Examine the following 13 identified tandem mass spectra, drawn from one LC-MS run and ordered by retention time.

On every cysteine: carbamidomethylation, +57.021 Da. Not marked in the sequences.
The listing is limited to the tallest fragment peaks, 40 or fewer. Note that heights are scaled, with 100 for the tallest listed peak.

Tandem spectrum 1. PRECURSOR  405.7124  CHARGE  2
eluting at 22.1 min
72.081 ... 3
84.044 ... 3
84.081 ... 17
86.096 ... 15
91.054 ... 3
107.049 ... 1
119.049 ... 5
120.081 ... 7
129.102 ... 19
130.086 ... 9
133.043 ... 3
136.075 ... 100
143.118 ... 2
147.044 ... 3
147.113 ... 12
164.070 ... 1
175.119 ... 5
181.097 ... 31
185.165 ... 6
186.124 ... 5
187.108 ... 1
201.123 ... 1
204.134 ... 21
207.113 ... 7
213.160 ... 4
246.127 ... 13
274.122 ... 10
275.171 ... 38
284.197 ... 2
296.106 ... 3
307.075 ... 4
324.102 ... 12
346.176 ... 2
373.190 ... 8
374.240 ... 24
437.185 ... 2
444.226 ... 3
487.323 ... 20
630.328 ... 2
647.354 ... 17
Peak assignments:
- imm V, 72.081
- imm K-NH3, 84.081
- imm L/I, 86.096
- y1-H2O, 129.102
- y1-NH3, 130.086
- imm C(cam), 133.043
- imm Y, 136.075
- y1, 147.113
- internal IV-CO, 185.165
- y2-H2O, 186.124
- y2-NH3, 187.108
- y2, 204.134
- internal IV, 213.160
- internal CI-CO, 246.127
- internal CI, 274.122
- y3, 275.171
- internal IVA, 284.197
- a2, 296.106
- b2, 324.102
- internal CIV, 373.190
- y4, 374.240
- b3, 437.185
- internal CIVA, 444.226
- y5, 487.323
- y6-NH3, 630.328
- y6, 647.354
Best hit: YCIVAGK [near certain]
Elemental formula: C36H59N9O10S; Explained intensity: 83%; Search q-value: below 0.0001

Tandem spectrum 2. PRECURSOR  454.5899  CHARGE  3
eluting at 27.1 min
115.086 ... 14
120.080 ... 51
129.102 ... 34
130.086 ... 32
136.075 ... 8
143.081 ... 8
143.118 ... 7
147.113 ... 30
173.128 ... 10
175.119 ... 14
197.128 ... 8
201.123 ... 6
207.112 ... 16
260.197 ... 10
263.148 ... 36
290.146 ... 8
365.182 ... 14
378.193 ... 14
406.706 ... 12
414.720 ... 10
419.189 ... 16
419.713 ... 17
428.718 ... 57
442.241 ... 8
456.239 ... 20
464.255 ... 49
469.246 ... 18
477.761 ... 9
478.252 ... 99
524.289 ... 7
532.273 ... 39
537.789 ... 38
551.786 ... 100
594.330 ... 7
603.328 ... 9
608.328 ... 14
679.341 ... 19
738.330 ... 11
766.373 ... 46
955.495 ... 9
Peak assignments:
- imm F, 120.080
- y1-H2O, 129.102
- y1-NH3, 130.086
- y1, 147.113
- internal TV-CO, 173.128
- internal TV, 201.123
- y2, 260.197
- b4^2+, 263.148
- b6^2+, 378.193
- b7-H2O^2+, 419.713
- b7^2+, 428.718
- b8-H2O^2+, 469.246
- b8^2+, 478.252
- b9^2+, 551.786
- y10-H2O^2+, 594.330
- y10^2+, 603.328
- b10^2+, 608.328
- b8, 955.495
Best hit: RRPDTETVFLK [near certain]
Elemental formula: C60H100N18O18; Explained intensity: 59%; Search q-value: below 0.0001; From protein: Protein PLASTID TRANSCRIPTIONALLY ACTIVE 12 (KIW84_015143, A0A9D5H068); Organism: Pisum sativum
Likely interfering peptide: AASFIEDR, 2+, precursor 454.73. Ions: b2 143.081, y1 175.119, y2 290.146, y3 419.189, y4 532.273, y5 679.341, y6 766.373

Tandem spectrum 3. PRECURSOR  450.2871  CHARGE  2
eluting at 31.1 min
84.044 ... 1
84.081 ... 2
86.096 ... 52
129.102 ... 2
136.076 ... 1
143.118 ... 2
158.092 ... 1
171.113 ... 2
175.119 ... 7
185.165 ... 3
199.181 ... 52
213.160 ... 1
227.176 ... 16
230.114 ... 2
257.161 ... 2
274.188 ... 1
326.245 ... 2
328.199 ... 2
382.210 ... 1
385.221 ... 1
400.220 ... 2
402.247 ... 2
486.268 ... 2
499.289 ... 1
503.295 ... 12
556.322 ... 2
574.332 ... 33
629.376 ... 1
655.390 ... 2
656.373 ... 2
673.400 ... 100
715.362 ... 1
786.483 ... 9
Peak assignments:
- imm Q-NH3, 84.044
- imm L/I, 86.096
- internal VA-CO, 143.118
- y1-NH3, 158.092
- internal VA, 171.113
- y1, 175.119
- internal IV-CO, 185.165
- a2, 199.181
- internal IV, 213.160
- b2, 227.176
- internal TQ, 230.114
- y2-NH3, 257.161
- y2, 274.188
- b3, 326.245
- y6-H2O^2+, 328.199
- y3-NH3, 385.221
- internal VATQ, 400.220
- y3, 402.247
- y4-NH3, 486.268
- y4, 503.295
- y5-H2O, 556.322
- y5, 574.332
- y6-H2O, 655.390
- y6-NH3, 656.373
- y6, 673.400
- y7, 786.483
Best hit: IIVATQVR [near certain]
Elemental formula: C40H74N12O11; Explained intensity: 97%; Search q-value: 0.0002; From protein: Uncharacterized protein (KIW84_063855, A0A9D4WAY4); Organism: Pisum sativum

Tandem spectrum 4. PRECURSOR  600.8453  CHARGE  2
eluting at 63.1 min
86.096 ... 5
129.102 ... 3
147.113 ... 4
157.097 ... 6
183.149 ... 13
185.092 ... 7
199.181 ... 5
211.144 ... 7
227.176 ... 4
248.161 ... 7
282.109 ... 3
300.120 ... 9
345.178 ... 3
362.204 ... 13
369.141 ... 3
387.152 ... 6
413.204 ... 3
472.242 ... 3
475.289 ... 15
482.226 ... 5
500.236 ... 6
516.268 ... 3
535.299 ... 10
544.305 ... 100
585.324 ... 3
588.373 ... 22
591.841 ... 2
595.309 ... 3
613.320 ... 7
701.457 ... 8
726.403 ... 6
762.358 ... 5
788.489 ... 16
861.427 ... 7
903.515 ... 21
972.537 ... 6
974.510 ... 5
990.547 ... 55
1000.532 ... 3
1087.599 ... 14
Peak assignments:
- imm L/I, 86.096
- y1-H2O, 129.102
- y1, 147.113
- internal PS-CO, 157.097
- a2, 183.149
- internal PS, 185.092
- internal IL-CO, 199.181
- b2, 211.144
- internal IL, 227.176
- y2, 248.161
- internal PSD-H2O, 282.109
- internal PSD, 300.120
- y3-NH3, 345.178
- y3, 362.204
- internal PSDS, 387.152
- b4, 413.204
- a5, 472.242
- y4, 475.289
- b5-H2O, 482.226
- b5, 500.236
- y10-H2O^2+, 535.299
- y10^2+, 544.305
- a6, 585.324
- y5, 588.373
- prec-H2O^2+, 591.841
- b6-H2O, 595.309
- b6, 613.320
- y6, 701.457
- b7, 726.403
- y7, 788.489
- y8, 903.515
- y9-H2O, 972.537
- y9, 990.547
- y10, 1087.599
Best hit: LPSDSILLNTK [near certain]
Elemental formula: C53H93N13O18; Explained intensity: 94%; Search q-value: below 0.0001; From protein: Amine oxidase domain-containing protein (KIW84_015059, A0A9D5BPR0); Organism: Pisum sativum

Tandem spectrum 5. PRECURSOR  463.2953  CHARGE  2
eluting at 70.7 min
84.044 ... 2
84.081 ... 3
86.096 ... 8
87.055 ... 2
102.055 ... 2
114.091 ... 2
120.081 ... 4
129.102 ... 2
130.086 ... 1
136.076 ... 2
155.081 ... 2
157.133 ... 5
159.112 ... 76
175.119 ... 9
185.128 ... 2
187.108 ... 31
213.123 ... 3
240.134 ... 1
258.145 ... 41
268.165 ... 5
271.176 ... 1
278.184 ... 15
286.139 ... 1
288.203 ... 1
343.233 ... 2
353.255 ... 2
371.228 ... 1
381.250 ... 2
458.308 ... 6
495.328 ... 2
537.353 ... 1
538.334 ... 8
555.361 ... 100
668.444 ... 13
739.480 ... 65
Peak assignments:
- imm L/I, 86.096
- internal PG, 155.081
- internal AL-CO, 157.133
- a2, 159.112
- y1, 175.119
- internal AL, 185.128
- b2, 187.108
- b3-H2O, 240.134
- b3, 258.145
- internal LPG, 268.165
- y2-NH3, 271.176
- y5^2+, 278.184
- y2, 288.203
- a4, 343.233
- b4, 371.228
- internal VALP, 381.250
- y4, 458.308
- y5-NH3, 538.334
- y5, 555.361
- y6, 668.444
- y7, 739.480
Best hit: SVALPGLLR [near certain]
Elemental formula: C42H76N12O11; Explained intensity: 93%; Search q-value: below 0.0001; From protein: Uncharacterized protein (KIW84_032378, A0A9D5AWI5); Organism: Pisum sativum

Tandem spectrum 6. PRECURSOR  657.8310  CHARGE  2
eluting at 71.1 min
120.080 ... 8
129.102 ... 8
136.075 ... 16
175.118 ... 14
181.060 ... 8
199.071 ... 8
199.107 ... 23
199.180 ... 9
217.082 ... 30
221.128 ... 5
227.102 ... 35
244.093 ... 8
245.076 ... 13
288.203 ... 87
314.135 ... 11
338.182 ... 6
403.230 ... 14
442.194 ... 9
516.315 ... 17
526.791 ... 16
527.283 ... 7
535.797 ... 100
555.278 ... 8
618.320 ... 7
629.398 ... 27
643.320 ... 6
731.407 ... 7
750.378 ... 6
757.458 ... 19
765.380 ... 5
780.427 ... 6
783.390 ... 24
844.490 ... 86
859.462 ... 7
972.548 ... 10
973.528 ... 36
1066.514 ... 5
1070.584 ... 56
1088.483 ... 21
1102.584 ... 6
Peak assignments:
- y1, 175.118
- internal EP-CO, 199.107
- a2, 217.082
- internal EP, 227.102
- b2, 245.076
- y2, 288.203
- a3, 314.135
- y3, 403.230
- internal PESQ, 442.194
- y4, 516.315
- y9-H2O^2+, 526.791
- y9-NH3^2+, 527.283
- y9^2+, 535.797
- internal PESQL, 555.278
- y5, 629.398
- y6, 757.458
- y7, 844.490
- y8, 973.528
- y9, 1070.584
Best hit: DEPESQLLDIR [near certain]
Elemental formula: C55H91N15O22; Explained intensity: 77%; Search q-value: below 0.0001; From protein: Rhodanese-like domain-containing protein 4A, chloroplastic (KIW84_033341, A0A9D4Y0E4); Organism: Pisum sativum

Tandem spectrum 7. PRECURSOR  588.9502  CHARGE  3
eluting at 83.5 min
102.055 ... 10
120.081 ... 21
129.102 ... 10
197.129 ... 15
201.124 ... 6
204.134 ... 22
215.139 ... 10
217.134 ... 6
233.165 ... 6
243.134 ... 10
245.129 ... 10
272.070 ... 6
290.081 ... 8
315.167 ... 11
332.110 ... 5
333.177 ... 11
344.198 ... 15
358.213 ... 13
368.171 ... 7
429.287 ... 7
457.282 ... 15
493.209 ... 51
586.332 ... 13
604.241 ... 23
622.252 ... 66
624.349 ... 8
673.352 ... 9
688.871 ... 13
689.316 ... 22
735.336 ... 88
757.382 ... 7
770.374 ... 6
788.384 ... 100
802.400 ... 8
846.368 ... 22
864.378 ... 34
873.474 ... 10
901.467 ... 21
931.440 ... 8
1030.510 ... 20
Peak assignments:
- imm E, 102.055
- imm F, 120.081
- y1-H2O, 129.102
- b2, 197.129
- internal IS, 201.124
- y2, 204.134
- internal LE-CO, 215.139
- internal PF-CO, 217.134
- internal LE, 243.134
- internal PF, 245.129
- internal EC-H2O, 272.070
- internal EC, 290.081
- y3-H2O, 315.167
- internal SED, 332.110
- y3, 333.177
- b3, 344.198
- internal PFI, 358.213
- y6^2+, 368.171
- a4, 429.287
- b4, 457.282
- y4, 493.209
- y5-H2O, 604.241
- y5, 622.252
- b6, 673.352
- internal PFISED, 689.316
- y6, 735.336
- b7-H2O, 770.374
- b7, 788.384
- y7-H2O, 846.368
- y7, 864.378
- a8, 873.474
- b8, 901.467
- b9, 1030.510
Best hit: VPFISEDLELECEGK [very likely]
Elemental formula: C77H121N17O28S; Explained intensity: 92%; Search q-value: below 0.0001; From protein: Photosystem I reaction center subunit N, chloroplastic (KIW84_052037, A0A9D4WLL5); Organism: Pisum sativum

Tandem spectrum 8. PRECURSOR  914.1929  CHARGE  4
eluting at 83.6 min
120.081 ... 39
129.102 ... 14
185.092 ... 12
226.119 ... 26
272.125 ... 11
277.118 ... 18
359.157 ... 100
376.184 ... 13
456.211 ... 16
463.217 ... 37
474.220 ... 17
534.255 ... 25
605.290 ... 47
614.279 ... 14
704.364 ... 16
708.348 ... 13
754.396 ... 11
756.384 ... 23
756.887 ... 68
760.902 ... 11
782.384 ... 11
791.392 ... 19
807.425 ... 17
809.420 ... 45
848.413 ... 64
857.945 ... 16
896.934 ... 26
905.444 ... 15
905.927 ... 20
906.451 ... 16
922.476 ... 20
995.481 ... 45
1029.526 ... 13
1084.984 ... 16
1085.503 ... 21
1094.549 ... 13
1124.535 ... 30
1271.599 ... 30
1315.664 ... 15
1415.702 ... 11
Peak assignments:
- imm F, 120.081
- y1-H2O, 129.102
- b2-H2O, 185.092
- internal APG, 226.119
- internal AEA, 272.125
- internal FE, 277.118
- y3-NH3, 359.157
- y3, 376.184
- b5-H2O, 456.211
- y4, 463.217
- b5, 474.220
- y5, 534.255
- y6, 605.290
- y7, 704.364
- y8, 791.392
- y9, 848.413
- y27^3+, 922.476
- y10, 995.481
- y11, 1124.535
- y12, 1271.599
Best hit: TTAEAPGM(ox)NGAVEVPRPTNTSVSVFEFGSVAASNDK [very likely]
Elemental formula: C155H245N43O57S; Explained intensity: 60%; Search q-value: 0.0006; From protein: Allyl alcohol dehydrogenase-like protein (KIW84_025105, A0A9D4YIK9); Organism: Pisum sativum

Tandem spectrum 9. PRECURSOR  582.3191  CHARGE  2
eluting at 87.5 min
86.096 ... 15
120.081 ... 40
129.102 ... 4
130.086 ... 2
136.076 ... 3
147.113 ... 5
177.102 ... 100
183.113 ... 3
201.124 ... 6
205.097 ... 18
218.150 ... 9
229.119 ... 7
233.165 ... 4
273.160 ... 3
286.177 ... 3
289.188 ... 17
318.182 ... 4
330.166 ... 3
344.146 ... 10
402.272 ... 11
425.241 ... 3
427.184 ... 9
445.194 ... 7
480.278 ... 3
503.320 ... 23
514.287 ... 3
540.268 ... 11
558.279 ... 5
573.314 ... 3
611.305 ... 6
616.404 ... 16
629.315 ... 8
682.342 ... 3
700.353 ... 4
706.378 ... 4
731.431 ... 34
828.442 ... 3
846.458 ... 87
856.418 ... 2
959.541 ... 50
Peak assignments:
- imm L/I, 86.096
- imm F, 120.081
- y1-H2O, 129.102
- y1-NH3, 130.086
- y1, 147.113
- a2, 177.102
- y2-NH3, 201.124
- b2, 205.097
- y2, 218.150
- internal LD, 229.119
- internal TLA, 286.177
- y3, 289.188
- b3, 318.182
- internal DIT, 330.166
- internal LDD, 344.146
- y4, 402.272
- internal DDIT, 445.194
- y9^2+, 480.278
- y5, 503.320
- prec-H2O^2+, 573.314
- y6, 616.404
- y7, 731.431
- y8-H2O, 828.442
- y8, 846.458
- y9, 959.541
Best hit: GFLDDITLAAK [near certain]
Elemental formula: C53H86N12O17; Explained intensity: 87%; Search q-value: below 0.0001; From protein: Chloroplast lumen common family protein (KIW84_052083, A0A9D4WP59); Organism: Pisum sativum

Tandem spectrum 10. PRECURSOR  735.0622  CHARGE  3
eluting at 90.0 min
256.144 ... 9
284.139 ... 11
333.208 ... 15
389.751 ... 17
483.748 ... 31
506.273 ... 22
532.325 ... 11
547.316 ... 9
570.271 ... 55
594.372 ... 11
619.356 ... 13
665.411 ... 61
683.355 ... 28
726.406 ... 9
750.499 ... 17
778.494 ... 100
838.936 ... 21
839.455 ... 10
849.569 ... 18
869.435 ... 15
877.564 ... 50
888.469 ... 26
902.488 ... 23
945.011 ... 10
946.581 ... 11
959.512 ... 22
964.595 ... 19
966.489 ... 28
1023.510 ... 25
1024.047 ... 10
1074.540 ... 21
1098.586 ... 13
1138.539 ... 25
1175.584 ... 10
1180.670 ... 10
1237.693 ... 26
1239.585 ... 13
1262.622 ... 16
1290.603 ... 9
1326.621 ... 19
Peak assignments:
- internal PW-CO, 256.144
- internal PW, 284.139
- b7^2+, 333.208
- b8^2+, 389.751
- y7^2+, 483.748
- y4-CH4SO, 506.273
- y4, 570.271
- b6, 594.372
- y5-CH4SO, 619.356
- b7, 665.411
- y5, 683.355
- a8, 750.499
- b8, 778.494
- a9, 849.569
- y6, 869.435
- b9, 877.564
- y7-CH4SO, 902.488
- b10-H2O, 946.581
- y8-CH4SO, 959.512
- b10, 964.595
- y7, 966.489
- y8, 1023.510
Best hit: LGRPAVALVSTNGPWITFM(ox)R via the M+1 peak [very likely]
Elemental formula: C100H160N28O26S; Explained intensity: 69%

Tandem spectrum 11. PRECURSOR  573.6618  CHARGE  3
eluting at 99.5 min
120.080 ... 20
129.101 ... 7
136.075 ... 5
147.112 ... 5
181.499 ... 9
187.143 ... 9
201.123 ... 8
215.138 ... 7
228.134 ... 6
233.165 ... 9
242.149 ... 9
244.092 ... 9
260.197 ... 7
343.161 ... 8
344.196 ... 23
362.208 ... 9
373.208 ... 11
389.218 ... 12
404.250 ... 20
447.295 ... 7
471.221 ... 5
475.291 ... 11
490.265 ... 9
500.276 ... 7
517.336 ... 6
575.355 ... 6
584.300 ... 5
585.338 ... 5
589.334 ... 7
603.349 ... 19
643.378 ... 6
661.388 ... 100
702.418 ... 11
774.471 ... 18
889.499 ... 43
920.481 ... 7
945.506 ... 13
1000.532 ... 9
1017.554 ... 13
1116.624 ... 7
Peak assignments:
- imm F, 120.080
- y1-H2O, 129.101
- y1, 147.112
- a2, 187.143
- internal IS, 201.123
- b2, 215.138
- internal QV, 228.134
- internal LQ, 242.149
- internal QD, 244.092
- y2, 260.197
- internal VQD, 343.161
- b3-H2O, 344.196
- b3, 362.208
- internal FLQ, 389.218
- y4, 404.250
- a4, 447.295
- internal QVQD, 471.221
- b4, 475.291
- internal TFLQ, 490.265
- y10-H2O^2+, 500.276
- y5, 517.336
- a5, 575.355
- b5-H2O, 585.338
- b5, 603.349
- y7-H2O, 643.378
- y7, 661.388
- b6, 702.418
- y8, 774.471
- y9, 889.499
- b8, 945.506
- y10-NH3, 1000.532
- y10, 1017.554
- y11, 1116.624
Best hit: ITFLQVQDISGLGSLK [near certain]
Elemental formula: C78H131N19O24; Explained intensity: 90%; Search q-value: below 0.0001; From protein: Uncharacterized protein (KIW84_064018, A0A9D5AAH8); Organism: Pisum sativum

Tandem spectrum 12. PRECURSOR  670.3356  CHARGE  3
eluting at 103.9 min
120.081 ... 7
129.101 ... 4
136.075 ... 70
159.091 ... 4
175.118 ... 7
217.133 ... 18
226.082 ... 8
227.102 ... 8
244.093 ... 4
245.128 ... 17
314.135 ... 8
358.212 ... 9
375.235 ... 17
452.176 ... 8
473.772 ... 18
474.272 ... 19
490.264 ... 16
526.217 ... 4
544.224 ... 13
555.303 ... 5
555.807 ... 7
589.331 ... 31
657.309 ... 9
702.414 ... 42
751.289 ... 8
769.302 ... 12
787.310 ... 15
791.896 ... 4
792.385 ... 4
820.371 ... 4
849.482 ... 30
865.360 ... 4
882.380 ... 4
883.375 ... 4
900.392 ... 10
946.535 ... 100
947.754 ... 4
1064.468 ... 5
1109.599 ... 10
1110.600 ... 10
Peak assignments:
- imm F, 120.081
- imm Y, 136.075
- y1, 175.118
- internal PF-CO, 217.133
- b2-H2O, 226.082
- internal PE, 227.102
- b2, 244.093
- internal PF, 245.128
- internal PES, 314.135
- y3-NH3, 358.212
- y3, 375.235
- b4-H2O, 452.176
- y8^2+, 473.772
- y8^2+ isotope, 474.272
- y4, 490.264
- internal PESTE, 544.224
- y9^2+, 555.303
- y9^2+ isotope, 555.807
- y5, 589.331
- internal PESTEI, 657.309
- y6, 702.414
- b7-H2O, 769.302
- b7, 787.310
- y7, 849.482
- b8-H2O, 882.380
- b8-NH3, 883.375
- b8, 900.392
- y8, 946.535
- y9, 1109.599
- y9 isotope, 1110.600
Best hit: ENPESTEIYPFLVDLSR [near certain]
Elemental formula: C90H137N21O31; Explained intensity: 92%; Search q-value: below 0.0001; From protein: Thioredoxin-like protein cdsp32 (KIW84_060030, A0A9D5A4L7); Organism: Pisum sativum

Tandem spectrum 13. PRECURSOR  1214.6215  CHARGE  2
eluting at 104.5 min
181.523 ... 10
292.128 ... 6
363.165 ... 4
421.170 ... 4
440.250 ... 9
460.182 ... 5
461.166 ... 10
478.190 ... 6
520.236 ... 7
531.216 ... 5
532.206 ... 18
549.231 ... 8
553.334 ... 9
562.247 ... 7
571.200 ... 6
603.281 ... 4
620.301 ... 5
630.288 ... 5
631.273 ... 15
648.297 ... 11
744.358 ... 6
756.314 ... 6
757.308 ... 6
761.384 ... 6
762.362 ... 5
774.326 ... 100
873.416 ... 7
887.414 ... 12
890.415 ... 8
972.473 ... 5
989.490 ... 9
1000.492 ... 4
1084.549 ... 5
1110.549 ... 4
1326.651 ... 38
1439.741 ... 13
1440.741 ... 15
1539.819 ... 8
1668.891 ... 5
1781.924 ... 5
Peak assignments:
- b2, 292.128
- b3, 363.165
- internal YADA, 421.170
- internal LPTQ, 440.250
- b4-H2O, 460.182
- b4-NH3, 461.166
- b4, 478.190
- b5-H2O, 531.216
- b5-NH3, 532.206
- b5, 549.231
- internal PTQLI, 553.334
- y5, 562.247
- internal PDDNE, 571.200
- a6, 620.301
- b6-H2O, 630.288
- b6-NH3, 631.273
- b6, 648.297
- b7-NH3, 744.358
- y7-H2O, 756.314
- y7-NH3, 757.308
- b7, 761.384
- y7, 774.326
- y8, 887.414
- b8, 890.415
- b9-NH3, 972.473
- b9, 989.490
- y9, 1000.492
- y10-H2O, 1110.549
- y12, 1326.651
- y13, 1439.741
- y13 isotope, 1440.741
Best hit: QYADAVIEVLPTQLIPDDNEGK [near certain]
Elemental formula: C107H170N26O38; Explained intensity: 87%; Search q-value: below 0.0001

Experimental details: Material from Lathyrus oleraceus was analysed. The sample: material: chloroplast membrane fraction; extract: sucrose gradient membrane fraction, in-gel tryptic digest. The proteins were cleaved with trypsin. Instrument used: Orbitrap Eclipse.